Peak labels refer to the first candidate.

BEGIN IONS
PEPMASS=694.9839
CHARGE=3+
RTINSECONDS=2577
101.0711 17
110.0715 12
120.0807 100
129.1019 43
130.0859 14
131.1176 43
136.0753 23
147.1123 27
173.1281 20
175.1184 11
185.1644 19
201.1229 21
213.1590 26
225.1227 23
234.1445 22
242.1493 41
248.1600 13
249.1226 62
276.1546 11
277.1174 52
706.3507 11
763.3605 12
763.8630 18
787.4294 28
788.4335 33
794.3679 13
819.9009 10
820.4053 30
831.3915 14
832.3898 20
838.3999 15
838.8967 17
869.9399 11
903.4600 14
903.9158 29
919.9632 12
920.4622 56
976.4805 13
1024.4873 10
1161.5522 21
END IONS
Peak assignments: imm(Q) 101.0711; imm(H) 110.0715; imm(F) 120.0807; y1-H2O 129.1019; y1-NH3 130.0859; imm(Y) 136.0753; y1 147.1123; a2 249.1226; y2 276.1546; b2 277.1174; y13-NH3++ 794.3679; y14++ 838.3999; y14++ iso1 838.8967; y15++ 903.9158; y8 1024.4873; y9 1161.5522
Match: FEMAQESVHDYQQTIEK - highly likely, 90%
PTMs: none
Precursor mass error: -3.1 ppm
Share of listed intensity explained: 47%
Backbone bonds with an ion: 6 of 16
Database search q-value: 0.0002
Source protein: Dynactin subunit 1 (LOC116291280, A0A6P8HNU3)
Protein positions: 486-502
Observed mass: 2081.930 Da
Order not fixed by the main ion series: F1-E2, A4-V8, D10-I15

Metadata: The biological material was derived from Actinia fragacea. Sample conditions: material: nematocysts; extract: SDT buffer protein extract, trypsin digest. Enzyme: trypsin. Spectra from Q Exactive HF.